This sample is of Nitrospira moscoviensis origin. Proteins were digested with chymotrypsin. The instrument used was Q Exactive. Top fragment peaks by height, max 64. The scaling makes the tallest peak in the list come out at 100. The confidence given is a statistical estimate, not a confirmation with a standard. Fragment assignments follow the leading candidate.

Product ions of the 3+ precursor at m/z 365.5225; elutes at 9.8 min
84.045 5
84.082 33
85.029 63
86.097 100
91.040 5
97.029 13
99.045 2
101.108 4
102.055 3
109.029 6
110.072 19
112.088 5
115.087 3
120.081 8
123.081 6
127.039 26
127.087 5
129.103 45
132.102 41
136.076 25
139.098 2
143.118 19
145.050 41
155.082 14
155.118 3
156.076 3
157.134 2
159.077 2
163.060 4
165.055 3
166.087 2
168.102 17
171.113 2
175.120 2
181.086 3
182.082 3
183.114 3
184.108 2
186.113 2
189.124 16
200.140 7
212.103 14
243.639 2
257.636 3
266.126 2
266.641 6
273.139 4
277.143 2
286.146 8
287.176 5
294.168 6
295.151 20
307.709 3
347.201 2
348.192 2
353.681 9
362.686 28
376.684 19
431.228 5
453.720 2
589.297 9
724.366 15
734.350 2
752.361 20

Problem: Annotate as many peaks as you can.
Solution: Imm-L/I at 86.097 | Imm-H at 110.072 | Imm-R-NH3 at 112.088 | int PG-CO at 127.087 | y1 at 132.102 | Imm-Y at 136.076 | int PG at 155.082 | int TG at 159.077 | y2-H2O at 171.113 | y2 at 189.124 | int PGG at 212.103 | b4-H2O++ at 257.636 | b4++ at 266.641 | b2-NH3 at 277.143 | b5-H2O++ at 286.146 | b2 at 294.168 | b5++ at 295.151 | b6++ at 376.684 | b3 at 431.228 | b8++ at 453.720 | b5 at 589.297 | a6 at 724.366 | b6-H2O at 734.350 | b6 at 752.361

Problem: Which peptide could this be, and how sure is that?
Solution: RHHTGYPGGL, probability 0.99

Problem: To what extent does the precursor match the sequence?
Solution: By calculation the m/z is 365.5212, which means an error of +3.6 ppm.

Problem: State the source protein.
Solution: Large ribosomal subunit protein uL13 (rplM, A0A0K2GC42), residues 75 to 84.

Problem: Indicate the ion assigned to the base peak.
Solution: It is Imm-L/I at m/z 86.097: the immonium ion of leucine or isoleucine.